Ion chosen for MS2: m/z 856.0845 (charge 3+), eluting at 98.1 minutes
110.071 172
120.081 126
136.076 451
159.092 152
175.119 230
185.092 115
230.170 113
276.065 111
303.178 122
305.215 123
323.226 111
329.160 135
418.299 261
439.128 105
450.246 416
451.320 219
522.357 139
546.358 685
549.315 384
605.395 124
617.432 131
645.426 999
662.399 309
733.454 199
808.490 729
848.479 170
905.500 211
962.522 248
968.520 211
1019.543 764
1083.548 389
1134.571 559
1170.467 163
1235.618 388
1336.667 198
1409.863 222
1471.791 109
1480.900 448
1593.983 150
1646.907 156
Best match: [+304.2071]-LQVYC[+57.0215]DM[+15.9949]TTDGGGWIVFQR
Confidence: 99%
Formula: C107[13C]7H173N27[15N]2O34S2
Explained intensity: 77%
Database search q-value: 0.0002
Protein: Tenascin-R (Tnr, Q05546)
Location: 1162-1180
Protein's organism: Rattus norvegicus
Order taken from the database: none
Explained peaks:
ion	m/z
imm F	120.081
imm Y	136.076
imm W	159.092
y1	175.119
internal C[+57.0215]D	276.065
y2	303.178
tag ion	305.215
b1	418.299
internal YC[+57.0215]D	439.128
y3	450.246
b2	546.358
y4	549.315
a3	617.432
b3	645.426
y5	662.399
b4	808.490
y6	848.479
y7	905.500
y8	962.522
b5	968.520
y9	1019.543
b6	1083.548
y10	1134.571
y11	1235.618
y12	1336.667

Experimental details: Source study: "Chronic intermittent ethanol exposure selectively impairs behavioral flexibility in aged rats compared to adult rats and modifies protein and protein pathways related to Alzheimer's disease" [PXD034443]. The sample derives from Rattus norvegicus. Recorded for this sample: material: hippocampus; time: young adult (8 weeks old at start); tmt mix: ethanol gavage and water gavage rats; fraction: 7. Digestion was done with trypsin. Instrument used: Q Exactive HF.